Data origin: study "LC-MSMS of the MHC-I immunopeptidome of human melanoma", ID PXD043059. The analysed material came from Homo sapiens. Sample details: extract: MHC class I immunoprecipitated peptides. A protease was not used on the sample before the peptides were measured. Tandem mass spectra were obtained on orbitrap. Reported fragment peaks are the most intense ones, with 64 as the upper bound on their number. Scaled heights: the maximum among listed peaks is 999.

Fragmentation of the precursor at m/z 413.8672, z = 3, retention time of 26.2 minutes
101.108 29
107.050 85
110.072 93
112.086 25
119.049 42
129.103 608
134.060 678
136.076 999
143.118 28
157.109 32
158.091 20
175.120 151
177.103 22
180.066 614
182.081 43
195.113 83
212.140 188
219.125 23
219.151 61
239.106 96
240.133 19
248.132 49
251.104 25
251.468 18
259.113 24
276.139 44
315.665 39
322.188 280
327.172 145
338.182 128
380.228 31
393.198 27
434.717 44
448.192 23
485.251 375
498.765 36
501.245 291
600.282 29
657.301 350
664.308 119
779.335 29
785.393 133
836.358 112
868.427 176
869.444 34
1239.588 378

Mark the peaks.
a1+	101.108
imm. R-NH3	112.086
imm. Y	136.076
y1+	182.081
b2-CH4SO+	212.140
b2-NH3+	259.113
b2+	276.139
y2+	338.182
y3+	501.245
y4+	664.308
y5+	779.335
y6+	836.358
prec+	1239.588

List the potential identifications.
KM(ox)KGDYYRY (prob. 0.99)

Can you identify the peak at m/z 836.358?
The signal at m/z 836.358 corresponds to y6+, namely the last 6 residues (GDYYRY), charge 1+.